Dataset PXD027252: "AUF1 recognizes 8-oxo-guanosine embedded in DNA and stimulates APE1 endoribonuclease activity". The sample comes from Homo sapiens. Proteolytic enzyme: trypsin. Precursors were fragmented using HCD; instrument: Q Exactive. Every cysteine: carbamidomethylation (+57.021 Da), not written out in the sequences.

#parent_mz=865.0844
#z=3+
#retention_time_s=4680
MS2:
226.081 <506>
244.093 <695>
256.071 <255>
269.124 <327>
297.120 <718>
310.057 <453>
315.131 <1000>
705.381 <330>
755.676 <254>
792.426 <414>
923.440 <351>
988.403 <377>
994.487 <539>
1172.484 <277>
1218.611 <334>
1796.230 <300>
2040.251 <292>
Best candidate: ENALVQM[Oxidation]ADGNQAQLAMSHLNGHK (prob. 90%)
Calculated monoisotopic mass: 2592.2173 Da; Intensity explained: 60%; Cleavages seen: 5 of 23; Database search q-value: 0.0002; Protein: Polypyrimidine tract-binding protein 1 (PTBP1, P26599); Position in protein: 401-424; Species: Homo sapiens; Observed mass: 2592.231 Da
Fragment matches: 315.13 b3 | 297.12 b3-H2O | 244.09 b2 | 994.49 y9 | 226.08 b2-H2O | 923.44 y8 | 1218.61 y11-NH3 | 705.38 y6